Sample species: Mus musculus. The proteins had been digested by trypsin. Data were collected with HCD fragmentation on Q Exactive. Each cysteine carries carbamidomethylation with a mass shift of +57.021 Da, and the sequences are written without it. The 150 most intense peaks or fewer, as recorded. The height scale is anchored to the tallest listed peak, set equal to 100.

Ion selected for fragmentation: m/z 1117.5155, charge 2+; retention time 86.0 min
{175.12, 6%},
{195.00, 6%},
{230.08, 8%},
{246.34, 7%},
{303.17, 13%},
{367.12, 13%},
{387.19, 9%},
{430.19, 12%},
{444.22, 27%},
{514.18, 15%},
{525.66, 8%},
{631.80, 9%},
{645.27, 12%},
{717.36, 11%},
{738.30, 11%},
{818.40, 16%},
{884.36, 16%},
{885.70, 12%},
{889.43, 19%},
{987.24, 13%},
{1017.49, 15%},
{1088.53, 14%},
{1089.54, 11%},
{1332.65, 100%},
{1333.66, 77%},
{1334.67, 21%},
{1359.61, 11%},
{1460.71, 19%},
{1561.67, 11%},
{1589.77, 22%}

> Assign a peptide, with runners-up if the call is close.
1) EEGSELEQPFAQATSSVGPDR, 99%

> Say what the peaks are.
175.12 is y1; 387.19 is y3; 444.22 is y4; 717.36 is y7; 818.40 is y8; 889.43 is y9; 1017.49 is y10; 1088.53 is y11; 1332.65 is y13; 1460.71 is y14; 1589.77 is y15; 645.27 is b6; 514.18 is b5-18; 884.36 is b8-18; 1089.54 is y11 iso1; 1333.66 is y13 iso1; 1334.67 is y13 iso2

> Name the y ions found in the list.
y1, y3, y4, y7, y8, y9, y10, y11, y13, y14 and y15.

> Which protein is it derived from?
Scaffold attachment factor B1 (Safb, D3YXK2), residues 232 to 252; the same sequence is also encoded elsewhere (other genes: 2).

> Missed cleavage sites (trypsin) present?
None.

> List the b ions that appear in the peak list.
b6.